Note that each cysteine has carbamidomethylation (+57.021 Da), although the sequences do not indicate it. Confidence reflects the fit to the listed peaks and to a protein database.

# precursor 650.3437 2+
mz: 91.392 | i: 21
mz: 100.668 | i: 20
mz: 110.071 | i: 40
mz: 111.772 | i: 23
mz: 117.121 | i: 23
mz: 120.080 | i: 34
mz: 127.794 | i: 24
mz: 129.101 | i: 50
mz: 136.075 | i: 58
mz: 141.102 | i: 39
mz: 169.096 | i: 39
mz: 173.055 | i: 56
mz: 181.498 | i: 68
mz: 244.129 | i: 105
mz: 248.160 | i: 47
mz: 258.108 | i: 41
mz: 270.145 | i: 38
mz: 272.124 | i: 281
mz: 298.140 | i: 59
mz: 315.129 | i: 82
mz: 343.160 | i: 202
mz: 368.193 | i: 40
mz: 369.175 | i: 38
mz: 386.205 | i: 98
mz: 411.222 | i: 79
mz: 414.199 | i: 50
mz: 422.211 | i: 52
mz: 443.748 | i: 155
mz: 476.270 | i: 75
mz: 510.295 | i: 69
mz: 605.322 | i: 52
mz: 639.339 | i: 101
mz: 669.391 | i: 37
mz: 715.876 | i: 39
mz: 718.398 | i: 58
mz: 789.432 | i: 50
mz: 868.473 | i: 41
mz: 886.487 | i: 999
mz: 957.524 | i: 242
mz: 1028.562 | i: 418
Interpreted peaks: 248.160 (y2 +TK); 476.270 (y4 +VE); 718.398 (y6 +LE); 789.432 (y7 +A); 886.487 (y8 +P); 443.748 (y8^2+); 957.524 (y9 +A); 1028.562 (y10 +A); 173.055 (b2 +DG); 272.124 (b3 +V); 343.160 (b4 +A); 414.199 (b5 +A); 129.101 (y1-H2O); 868.473 (y8-H2O); 244.129 (a3); 386.205 (a5); 141.102 (internal-AP-CO); 169.096 (internal-AP); 411.222 (internal-PALE); 510.295 (internal-PALEV)
Top hit: DGVAAPALEVETK
Conf.: 0.99
Lower-ranked matches: none in contention
Elemental formula: C56H94N14O21
Calculated monoisotopic mass: 1298.6718 Da
Precursor error: +0.8 ppm
Cleavages seen: 8 of 12
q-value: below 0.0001
Species: Toxoplasma gondii
Order taken from the database: D1-G2, L8-E9, V10-E11, T12-K13

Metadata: The sample originates from Toxoplasma gondii ME49. Protease used: trypsin. Acquisition was done on Orbitrap Eclipse.